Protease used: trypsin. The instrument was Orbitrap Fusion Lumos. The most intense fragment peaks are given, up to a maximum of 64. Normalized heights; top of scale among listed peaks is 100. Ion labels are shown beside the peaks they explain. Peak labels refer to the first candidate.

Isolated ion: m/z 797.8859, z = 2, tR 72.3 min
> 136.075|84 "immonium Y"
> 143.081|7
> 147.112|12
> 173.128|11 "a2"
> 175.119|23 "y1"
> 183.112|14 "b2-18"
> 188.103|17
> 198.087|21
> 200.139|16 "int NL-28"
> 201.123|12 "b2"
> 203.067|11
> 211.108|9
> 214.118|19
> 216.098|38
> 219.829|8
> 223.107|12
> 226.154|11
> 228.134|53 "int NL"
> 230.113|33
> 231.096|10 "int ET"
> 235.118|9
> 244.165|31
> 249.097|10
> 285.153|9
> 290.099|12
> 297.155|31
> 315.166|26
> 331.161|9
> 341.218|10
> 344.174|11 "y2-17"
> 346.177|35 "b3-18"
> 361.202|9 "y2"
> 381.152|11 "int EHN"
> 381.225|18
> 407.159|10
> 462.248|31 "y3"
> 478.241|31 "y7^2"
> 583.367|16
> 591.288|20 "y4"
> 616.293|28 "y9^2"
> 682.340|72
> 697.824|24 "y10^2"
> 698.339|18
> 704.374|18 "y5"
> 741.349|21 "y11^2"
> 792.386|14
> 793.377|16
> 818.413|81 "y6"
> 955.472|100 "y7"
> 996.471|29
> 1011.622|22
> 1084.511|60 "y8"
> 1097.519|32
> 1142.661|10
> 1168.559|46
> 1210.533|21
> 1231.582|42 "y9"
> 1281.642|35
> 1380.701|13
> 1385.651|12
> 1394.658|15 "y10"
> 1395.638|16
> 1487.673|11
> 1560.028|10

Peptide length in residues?
Number of residues: 12.

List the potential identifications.
LSYFEHNLETWR [secure]

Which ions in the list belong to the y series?
y1, y2, y3, y4, y5, y6, y7, y8, y9, y10 and y11.